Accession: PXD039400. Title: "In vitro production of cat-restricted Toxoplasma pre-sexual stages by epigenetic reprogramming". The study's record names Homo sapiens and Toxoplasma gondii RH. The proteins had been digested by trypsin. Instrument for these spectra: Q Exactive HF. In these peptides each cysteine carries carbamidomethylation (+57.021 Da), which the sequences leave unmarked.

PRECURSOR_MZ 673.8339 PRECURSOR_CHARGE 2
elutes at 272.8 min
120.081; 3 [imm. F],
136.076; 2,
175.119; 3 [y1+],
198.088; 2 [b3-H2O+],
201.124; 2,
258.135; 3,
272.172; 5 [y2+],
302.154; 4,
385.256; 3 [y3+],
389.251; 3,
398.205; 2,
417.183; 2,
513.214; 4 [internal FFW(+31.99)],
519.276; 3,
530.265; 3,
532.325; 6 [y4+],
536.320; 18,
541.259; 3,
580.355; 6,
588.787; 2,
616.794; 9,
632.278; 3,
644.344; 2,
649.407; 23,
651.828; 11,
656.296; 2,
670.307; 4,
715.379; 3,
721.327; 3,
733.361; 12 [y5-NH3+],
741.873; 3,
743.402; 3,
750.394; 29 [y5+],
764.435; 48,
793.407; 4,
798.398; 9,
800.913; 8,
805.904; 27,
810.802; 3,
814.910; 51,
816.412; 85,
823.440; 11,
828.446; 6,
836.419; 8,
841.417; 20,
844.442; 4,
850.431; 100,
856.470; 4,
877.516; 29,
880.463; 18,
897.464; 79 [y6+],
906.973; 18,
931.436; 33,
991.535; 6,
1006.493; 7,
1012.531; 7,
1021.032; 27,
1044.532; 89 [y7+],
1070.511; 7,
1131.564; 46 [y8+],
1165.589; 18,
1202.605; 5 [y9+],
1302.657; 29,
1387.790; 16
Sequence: GSASFFW(+31.99)FLPR
Posterior probability: 0.90
Mods: dioxidation on W7; Chemical formula: C66H87N15O16; Theoretical neutral mass: 1345.6455 Da; Matched intensity: 28%; Source protein: Bacterial alpha-2-macroglobulin MG10 domain-containing protein (BN1205_038390, B9QNR2); Order not fixed by the main ion series: G1-S2